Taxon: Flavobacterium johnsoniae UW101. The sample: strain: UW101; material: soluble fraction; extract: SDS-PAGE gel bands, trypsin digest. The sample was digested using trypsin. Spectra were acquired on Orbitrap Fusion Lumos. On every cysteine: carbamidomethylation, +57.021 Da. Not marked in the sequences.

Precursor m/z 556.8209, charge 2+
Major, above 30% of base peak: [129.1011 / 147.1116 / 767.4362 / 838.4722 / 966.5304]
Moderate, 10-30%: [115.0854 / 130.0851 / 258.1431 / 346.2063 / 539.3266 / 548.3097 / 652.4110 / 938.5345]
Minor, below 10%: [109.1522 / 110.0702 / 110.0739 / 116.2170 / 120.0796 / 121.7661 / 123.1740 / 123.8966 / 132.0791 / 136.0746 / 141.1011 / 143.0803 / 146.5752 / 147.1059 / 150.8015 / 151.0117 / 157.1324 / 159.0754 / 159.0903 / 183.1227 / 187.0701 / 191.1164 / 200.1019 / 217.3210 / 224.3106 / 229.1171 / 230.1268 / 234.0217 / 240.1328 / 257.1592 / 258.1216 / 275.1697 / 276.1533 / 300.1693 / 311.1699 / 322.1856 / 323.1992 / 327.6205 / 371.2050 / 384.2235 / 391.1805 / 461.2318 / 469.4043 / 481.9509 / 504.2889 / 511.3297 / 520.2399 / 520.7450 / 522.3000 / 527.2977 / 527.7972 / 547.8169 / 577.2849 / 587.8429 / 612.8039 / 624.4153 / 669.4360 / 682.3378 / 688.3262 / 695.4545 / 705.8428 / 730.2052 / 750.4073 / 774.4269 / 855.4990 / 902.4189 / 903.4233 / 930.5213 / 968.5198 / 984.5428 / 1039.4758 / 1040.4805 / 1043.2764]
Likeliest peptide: [+26.0157]-RGVSLLDAQK
Probability: 85%
Modified residues: an acetaldehyde adduct on the N-terminus; Share of listed intensity explained: 67%; Cleavages seen: 7 of 9; Measured neutral mass: 1111.627 Da
Peak identities:
y1-H2O 129.1011
y1-NH3 130.0851
y1 147.1116
int. DA-CO 159.0754
b1 183.1227
int. DA 187.0701
int. AQ 200.1019
int. LD 229.1171
y2-H2O 257.1592
y2-NH3 258.1431
y2 275.1697
b3-NH3 322.1856
y3 346.2063
b7++ 384.2235
y4 461.2318
a5 511.3297
b5-NH3 522.3000
b5 539.3266
prec-H2O++ 547.8169
prec-NH3++ 548.3097
a6 624.4153
b6 652.4110
b7-NH3 750.4073
b7 767.4362
y7 774.4269
b8 838.4722
y9 930.5213
a9 938.5345
b9 966.5304